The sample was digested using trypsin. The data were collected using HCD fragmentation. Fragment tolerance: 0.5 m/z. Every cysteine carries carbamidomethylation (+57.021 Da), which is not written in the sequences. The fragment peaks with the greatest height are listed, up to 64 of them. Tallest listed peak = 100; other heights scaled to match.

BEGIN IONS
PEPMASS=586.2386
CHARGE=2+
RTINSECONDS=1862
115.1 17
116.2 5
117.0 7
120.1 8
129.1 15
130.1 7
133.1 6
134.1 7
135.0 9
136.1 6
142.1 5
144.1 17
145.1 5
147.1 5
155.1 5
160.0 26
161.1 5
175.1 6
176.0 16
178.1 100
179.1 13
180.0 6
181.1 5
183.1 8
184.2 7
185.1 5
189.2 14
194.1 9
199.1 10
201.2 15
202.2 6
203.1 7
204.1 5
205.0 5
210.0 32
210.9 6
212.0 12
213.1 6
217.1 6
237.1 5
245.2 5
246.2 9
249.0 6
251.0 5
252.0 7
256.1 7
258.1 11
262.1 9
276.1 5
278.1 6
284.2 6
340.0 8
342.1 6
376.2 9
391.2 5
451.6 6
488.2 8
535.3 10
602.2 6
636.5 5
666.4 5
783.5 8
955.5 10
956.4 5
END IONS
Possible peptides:
- DTGDFTCEAR, very likely
Modifications: only the fixed ones | Calculated mass: 1170.4612 Da | Precursor mass error: +1.3 ppm | Peptide ends: one end was not made by the enzyme | Residues whose order the peaks leave open: D1-T2, G3-D4, F5-T6, C7-A9
Assignments: 189.2 a2 | 955.5 y8 | 535.3 y4 | 199.1 b2-H2O | 246.2 y2 or a3 | 120.1 immonium F | 783.5 y6 | 256.1 b3-H2O | 217.1 b2 | 175.1 y1 | 956.4 y8 isotope